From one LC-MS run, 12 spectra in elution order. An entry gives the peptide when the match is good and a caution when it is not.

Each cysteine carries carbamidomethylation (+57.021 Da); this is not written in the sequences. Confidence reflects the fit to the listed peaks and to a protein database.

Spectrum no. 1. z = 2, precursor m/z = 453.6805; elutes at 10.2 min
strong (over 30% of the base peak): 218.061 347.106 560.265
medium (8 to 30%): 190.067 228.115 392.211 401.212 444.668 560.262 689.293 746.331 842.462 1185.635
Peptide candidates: {"CGEPGACR": "fairly confident"}
Mods: only the fixed ones
Precursor error: -2.1 ppm
Matched peaks:
m/z 560.262: y5
m/z 689.293: y6
m/z 746.331: y7
m/z 218.061: b2
m/z 347.106: b3
m/z 190.067: a2

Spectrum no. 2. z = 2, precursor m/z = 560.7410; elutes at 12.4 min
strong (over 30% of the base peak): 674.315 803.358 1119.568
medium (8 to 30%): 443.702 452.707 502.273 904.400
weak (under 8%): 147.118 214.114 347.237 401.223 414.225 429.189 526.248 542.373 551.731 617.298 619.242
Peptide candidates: {"DTTEGDTPER": "fairly confident"}
Mods: none
Precursor error: -0.5 ppm
Matched peaks:
m/z 617.298: y5
m/z 674.315: y6
m/z 803.358: y7
m/z 904.400: y8
m/z 452.707: y8^2
m/z 443.702: y8-18^2

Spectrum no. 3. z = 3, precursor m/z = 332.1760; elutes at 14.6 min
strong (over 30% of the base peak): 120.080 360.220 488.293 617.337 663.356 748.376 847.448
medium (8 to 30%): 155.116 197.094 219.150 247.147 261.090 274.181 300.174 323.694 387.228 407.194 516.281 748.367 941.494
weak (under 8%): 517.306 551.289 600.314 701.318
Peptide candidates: {"FVMEQGRK": "confident"}
Mods: none
Precursor error: -0.4 ppm
Matched peaks:
m/z 488.293: y4
m/z 617.337: y5
m/z 748.376: y6
m/z 847.448: y7
m/z 247.147: b2
m/z 600.314: y5-17
m/z 219.150: a2
m/z 261.090: internal ME
m/z 120.080: imm(F)

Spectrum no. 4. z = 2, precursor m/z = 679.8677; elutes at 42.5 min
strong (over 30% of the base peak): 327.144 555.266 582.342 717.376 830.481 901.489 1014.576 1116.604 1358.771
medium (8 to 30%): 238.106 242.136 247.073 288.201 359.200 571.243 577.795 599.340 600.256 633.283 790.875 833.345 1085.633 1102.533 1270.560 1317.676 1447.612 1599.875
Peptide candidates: {"ESGALALETQALR": "fairly confident"}
Mods: none
Precursor error: +0.5 ppm
Matched peaks:
m/z 288.201: y2
m/z 717.376: y6
m/z 359.200: y6^2
m/z 830.481: y7
m/z 1014.576: y9
m/z 1085.633: y10

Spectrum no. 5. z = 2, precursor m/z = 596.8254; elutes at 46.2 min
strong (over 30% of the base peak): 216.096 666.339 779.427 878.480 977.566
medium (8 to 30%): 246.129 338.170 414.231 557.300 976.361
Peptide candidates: {"SQVVIAAWYR": "fairly confident"}
Mods: none
Precursor error: -3.2 ppm
Matched peaks:
m/z 666.339: y5
m/z 779.427: y6
m/z 878.480: y7
m/z 977.566: y8
m/z 216.096: b2
m/z 414.231: b4

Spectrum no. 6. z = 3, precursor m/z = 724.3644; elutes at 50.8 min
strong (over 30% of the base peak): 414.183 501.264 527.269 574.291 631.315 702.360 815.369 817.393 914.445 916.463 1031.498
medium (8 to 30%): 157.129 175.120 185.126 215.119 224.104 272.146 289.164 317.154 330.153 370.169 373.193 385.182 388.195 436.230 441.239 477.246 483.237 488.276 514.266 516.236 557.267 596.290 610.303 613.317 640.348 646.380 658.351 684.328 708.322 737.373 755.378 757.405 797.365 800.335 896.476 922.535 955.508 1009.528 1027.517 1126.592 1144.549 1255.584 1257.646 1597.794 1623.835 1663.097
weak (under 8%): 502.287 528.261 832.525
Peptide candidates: {"AISQTPGCVLLDVDAGPSTNR": "confident"}
Mods: only the fixed ones
Precursor error: +1.2 ppm
Matched peaks:
m/z 175.120: y1
m/z 289.164: y2
m/z 477.246: y4
m/z 574.291: y5
m/z 631.315: y6
m/z 702.360: y7
m/z 817.393: y8
m/z 916.463: y9
m/z 516.236: y10^2
m/z 1144.549: y11
m/z 1257.646: y12
m/z 185.126: b2
m/z 501.264: b5
m/z 815.369: b8
m/z 914.445: b9
m/z 1027.517: b10
m/z 1597.794: b16
m/z 557.267: y5-17
m/z 613.317: y6-18
m/z 797.365: b8-18
m/z 1009.528: b10-18
m/z 373.193: internal CVL
m/z 414.183: internal PGCV
m/z 527.269: internal PGCVL
m/z 640.348: internal PGCVLL

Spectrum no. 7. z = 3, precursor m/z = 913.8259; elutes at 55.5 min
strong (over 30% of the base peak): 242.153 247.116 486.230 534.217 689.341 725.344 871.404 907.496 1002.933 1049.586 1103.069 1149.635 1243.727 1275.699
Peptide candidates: {"LQEAAEGNIWIDGVPITHVGLHTLR": "tentative"}
Matched peaks:
m/z 1243.727: y11
m/z 907.496: y16^2
m/z 1049.586: y19^2
m/z 1149.635: y21^2
m/z 242.153: b2

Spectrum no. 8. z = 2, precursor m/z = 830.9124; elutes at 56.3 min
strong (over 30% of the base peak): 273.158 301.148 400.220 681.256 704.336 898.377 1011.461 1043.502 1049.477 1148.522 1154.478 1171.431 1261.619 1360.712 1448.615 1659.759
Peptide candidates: {"GSGVVIVMDVYSYSGK": "fairly confident"}
Mods: none
Precursor error: -4.6 ppm
Matched peaks:
m/z 704.336: y6
m/z 1049.477: y9
m/z 1148.522: y10
m/z 1261.619: y11
m/z 301.148: b4
m/z 400.220: b5
m/z 273.158: y3-18

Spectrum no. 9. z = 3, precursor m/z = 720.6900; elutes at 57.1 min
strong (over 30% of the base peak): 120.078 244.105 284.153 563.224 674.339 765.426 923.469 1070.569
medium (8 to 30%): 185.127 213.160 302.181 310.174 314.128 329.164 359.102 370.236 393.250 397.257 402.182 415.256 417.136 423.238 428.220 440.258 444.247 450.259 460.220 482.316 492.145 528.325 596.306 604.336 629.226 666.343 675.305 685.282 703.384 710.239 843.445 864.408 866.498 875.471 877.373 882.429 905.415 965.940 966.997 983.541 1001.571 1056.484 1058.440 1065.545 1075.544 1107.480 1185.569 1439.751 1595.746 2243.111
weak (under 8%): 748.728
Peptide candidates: {"TTVLLADM(ox)NDFGTVNEIYK": "fairly confident"}
Mods: oxidation on M8
Precursor error: +1.2 ppm
Matched peaks:
m/z 310.174: y2
m/z 666.343: y5
m/z 765.426: y6
m/z 923.469: y8
m/z 1070.569: y9
m/z 1185.569: y10
m/z 415.256: b4
m/z 864.408: y15-18^2
m/z 120.078: imm(F)

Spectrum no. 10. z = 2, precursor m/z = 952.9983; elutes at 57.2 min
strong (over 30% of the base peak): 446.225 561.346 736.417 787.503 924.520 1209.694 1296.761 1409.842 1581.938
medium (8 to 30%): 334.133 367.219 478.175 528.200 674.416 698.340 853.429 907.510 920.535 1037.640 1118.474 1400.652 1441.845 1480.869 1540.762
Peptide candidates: {"YCTAISGDLHILPVAFK": "confident"}
Mods: only the fixed ones
Precursor error: -2.4 ppm
Matched peaks:
m/z 561.346: y5
m/z 674.416: y6
m/z 787.503: y7
m/z 1037.640: y9
m/z 1209.694: y11
m/z 1409.842: y13
m/z 1480.869: y14
m/z 1118.474: b10
m/z 1540.762: b14
m/z 478.175: b4-18

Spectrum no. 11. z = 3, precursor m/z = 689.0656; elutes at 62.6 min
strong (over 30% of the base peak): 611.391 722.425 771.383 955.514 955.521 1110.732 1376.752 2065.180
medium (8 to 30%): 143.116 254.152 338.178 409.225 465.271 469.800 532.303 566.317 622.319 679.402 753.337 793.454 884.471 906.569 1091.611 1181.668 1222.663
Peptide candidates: {"HSLAFASGLAATITITHLLK": "fairly confident"}
Mods: none
Precursor error: +0.9 ppm
Matched peaks:
m/z 611.391: y5
m/z 469.800: y8^2
m/z 338.178: b3
m/z 409.225: b4
m/z 771.383: b8
m/z 884.471: b9
m/z 955.514: b10
m/z 1222.663: b13-18

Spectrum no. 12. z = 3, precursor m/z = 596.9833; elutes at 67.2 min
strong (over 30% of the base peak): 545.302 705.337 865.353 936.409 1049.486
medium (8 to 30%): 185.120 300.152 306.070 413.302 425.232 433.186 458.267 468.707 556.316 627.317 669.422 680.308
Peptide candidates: {"ALDITLLLACCSPSVR": "fairly confident"}
Mods: only the fixed ones
Precursor error: +0.4 ppm
Matched peaks:
m/z 458.267: y4
m/z 545.302: y5
m/z 705.337: y6
m/z 865.353: y7
m/z 433.186: y7^2
m/z 936.409: y8
m/z 468.707: y8^2
m/z 1049.486: y9
m/z 300.152: b3

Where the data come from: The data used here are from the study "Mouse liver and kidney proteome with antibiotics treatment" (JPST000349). The sample is from Mus musculus. Sample details: material: liver. The digesting enzyme was trypsin. Spectrometer: TripleTOF 5600.